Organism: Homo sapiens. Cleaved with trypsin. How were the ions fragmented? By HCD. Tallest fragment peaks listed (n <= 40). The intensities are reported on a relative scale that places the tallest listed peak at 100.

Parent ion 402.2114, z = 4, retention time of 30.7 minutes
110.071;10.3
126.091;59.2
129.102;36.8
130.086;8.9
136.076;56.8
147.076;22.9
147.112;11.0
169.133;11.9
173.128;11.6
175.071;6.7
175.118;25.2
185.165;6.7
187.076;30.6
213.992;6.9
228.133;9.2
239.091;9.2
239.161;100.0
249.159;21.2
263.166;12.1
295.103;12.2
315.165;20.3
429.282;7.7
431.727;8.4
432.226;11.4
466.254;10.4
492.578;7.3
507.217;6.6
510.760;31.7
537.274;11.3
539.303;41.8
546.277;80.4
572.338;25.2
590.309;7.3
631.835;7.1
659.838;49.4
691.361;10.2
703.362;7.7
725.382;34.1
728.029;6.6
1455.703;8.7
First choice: (ac)-ISSGKAGTHWHQVR
Est. probability: 85%
Modified residues: acetylation on the N-terminus
Formula: C70H108N24O20
Backbone bonds with an ion: 6 of 13
Source protein: DET1 homolog (DET1, Q7L5Y6)
Protein's organism: Homo sapiens
Order not shown by the fragments: I1-K5, G7-T8, H11-V13
What each peak is:
  175.118 y1
  539.303 y4
  725.382 y5
  431.727 y6(2+)
  510.760 y8(2+)
  546.277 y9(2+)
  537.274 y9-18(2+)
  432.226 b9-18(2+)
  110.071 immonium H